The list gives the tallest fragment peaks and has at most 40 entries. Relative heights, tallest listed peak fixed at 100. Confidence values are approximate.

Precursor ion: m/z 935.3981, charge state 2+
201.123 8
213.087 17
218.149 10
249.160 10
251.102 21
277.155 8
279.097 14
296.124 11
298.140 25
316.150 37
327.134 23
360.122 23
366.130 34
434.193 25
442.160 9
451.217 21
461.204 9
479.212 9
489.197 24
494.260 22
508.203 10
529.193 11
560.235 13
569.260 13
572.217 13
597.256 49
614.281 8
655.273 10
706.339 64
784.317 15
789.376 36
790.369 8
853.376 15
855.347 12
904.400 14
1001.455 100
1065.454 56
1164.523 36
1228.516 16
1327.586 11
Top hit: LSDYYYPDM(ox)PN(deam)FEAK
Match confidence: secure
Mods: oxidation on M9 and deamidation on N11; Elemental formula: C86H116N16O29S; Theoretical neutral mass: 1868.7815 Da; Error: +0.1 ppm; Matched intensity: 69%; Backbone bonds with an ion: 9 of 14; Observed mass: 1868.782 Da; Residues whose order the peaks leave open: L1-S2, P7-D8, P10-N11, F12-E13, A14-K15
Matched peaks:
- 201.12: b2
- 218.15: y2
- 298.14: b3-H2O
- 316.15: b3
- 360.12: internal PDM(ox)
- 366.13: internal SDY
- 442.16: internal DYY
- 451.22: a4
- 461.20: b4-H2O
- 479.21: b4
- 489.20: internal PN(deam)FE
- 494.26: y4
- 529.19: internal SDYY
- 560.24: internal PN(deam)FEA
- 706.34: y6
- 789.38: y7-CH4SO
- 853.38: y7
- 904.40: y8-CH4SO
- 1001.46: y9-CH4SO
- 1065.45: y9
- 1164.52: y10-CH4SO
- 1228.52: y10
- 1327.59: y11-CH4SO

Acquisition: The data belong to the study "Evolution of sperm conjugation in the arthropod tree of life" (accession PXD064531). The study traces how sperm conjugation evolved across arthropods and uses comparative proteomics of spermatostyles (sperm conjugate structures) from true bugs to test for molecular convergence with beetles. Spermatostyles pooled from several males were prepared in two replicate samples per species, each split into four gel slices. Recorded for this sample: organism: Cuerna striata; material: spermatostyles (pooled from several males); extract: SDS-PAGE gel slice, in-gel tryptic digest; fraction: gel slice 2. The protein sample was treated with trypsin for digestion. Acquired on Orbitrap Fusion Lumos.